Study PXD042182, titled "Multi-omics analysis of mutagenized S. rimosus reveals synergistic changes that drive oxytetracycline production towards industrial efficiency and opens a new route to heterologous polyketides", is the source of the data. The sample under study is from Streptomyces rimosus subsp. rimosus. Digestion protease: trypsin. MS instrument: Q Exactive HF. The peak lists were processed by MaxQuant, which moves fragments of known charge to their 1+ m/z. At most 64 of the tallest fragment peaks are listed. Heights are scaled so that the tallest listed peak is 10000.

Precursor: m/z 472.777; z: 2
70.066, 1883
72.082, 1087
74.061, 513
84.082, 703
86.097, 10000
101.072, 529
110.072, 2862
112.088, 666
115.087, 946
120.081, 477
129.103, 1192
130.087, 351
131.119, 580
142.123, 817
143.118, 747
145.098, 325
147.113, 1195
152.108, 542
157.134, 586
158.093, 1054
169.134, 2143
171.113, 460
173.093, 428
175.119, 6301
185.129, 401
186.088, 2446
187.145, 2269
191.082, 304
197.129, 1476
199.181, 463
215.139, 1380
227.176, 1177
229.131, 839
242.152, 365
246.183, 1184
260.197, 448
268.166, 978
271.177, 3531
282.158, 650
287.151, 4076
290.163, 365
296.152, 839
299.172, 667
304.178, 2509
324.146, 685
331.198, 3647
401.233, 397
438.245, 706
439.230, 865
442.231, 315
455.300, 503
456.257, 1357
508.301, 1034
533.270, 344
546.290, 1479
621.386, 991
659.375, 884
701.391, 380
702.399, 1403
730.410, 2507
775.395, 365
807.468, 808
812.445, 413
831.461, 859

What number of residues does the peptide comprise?
Its length is 9 residues.

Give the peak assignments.
86.10 (Imm-L/I); 331.20 (y3); 730.41 (y7); 187.15 (a2); 70.07 (Imm-P); 546.29 (y5); 197.13 (b2-H2O); 215.14 (b2); 147.11 (y1); 129.10 (y1-H2O); 268.17 (b3-H2O); 659.38 (y6); 831.46 (y8); 84.08 (Imm-K-NH3); 101.07 (Imm-Q); 74.06 (Imm-T); 130.09 (y1-NH3); 442.23 (y4-NH3)

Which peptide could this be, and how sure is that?
LTAISQPSK
Confidence: 99%

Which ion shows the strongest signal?
Peak at m/z 86.097, assigned Imm-L/I: the immonium ion of leucine or isoleucine.

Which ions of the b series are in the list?
b2.

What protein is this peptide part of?
Ribose operon repressor (rbsR2, A0ABY3Z973), residues 307 to 315.

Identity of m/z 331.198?
At m/z 331.198: y3, corresponding to the last 3 residues (PSK), charge 1+.